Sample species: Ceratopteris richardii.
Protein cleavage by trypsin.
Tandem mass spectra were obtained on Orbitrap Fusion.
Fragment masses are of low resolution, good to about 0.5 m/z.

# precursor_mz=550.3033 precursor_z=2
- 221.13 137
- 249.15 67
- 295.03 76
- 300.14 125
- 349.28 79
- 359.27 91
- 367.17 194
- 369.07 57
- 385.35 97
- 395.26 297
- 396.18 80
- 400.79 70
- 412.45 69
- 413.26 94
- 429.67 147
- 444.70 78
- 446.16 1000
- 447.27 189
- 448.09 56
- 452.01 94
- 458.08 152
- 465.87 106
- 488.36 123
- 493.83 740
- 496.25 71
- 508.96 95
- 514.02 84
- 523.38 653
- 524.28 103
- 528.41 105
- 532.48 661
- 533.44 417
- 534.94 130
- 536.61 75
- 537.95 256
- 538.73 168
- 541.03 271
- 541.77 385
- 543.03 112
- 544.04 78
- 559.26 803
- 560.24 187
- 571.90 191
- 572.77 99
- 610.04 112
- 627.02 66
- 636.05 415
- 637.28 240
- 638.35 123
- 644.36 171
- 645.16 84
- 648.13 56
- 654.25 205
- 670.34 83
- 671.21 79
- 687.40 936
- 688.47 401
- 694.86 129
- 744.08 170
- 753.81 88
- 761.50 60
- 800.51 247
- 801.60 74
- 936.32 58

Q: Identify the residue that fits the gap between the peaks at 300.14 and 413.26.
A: Observed 113.12, residue mass 113.08, matched to leucine or isoleucine (L/I).

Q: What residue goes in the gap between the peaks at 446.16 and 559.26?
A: Gap: 113.10 | Match: leucine or isoleucine (L/I) | Residue mass: 113.08

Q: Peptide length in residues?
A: Length: 10 residues.

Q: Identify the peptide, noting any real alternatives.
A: EGLIQLPSDK
How sure: 99%
Competing matches: none

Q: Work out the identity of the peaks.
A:
b3	300.14
y3	349.28
a4	385.35
b4-18	395.26
b4-18 13C	396.18
y7(2+)	400.79
b4	413.26
y4	446.16
y4 13C	447.27
y5	559.26
y5 13C	560.24
b6	654.25
y6-17	670.34
y6	687.40
y6 13C	688.47
y7	800.51
y7 13C	801.60
b9-17	936.32

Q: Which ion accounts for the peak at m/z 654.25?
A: At m/z 654.25 the ion is b6, which denotes the first 6 residues (EGLIQL), charge 1+.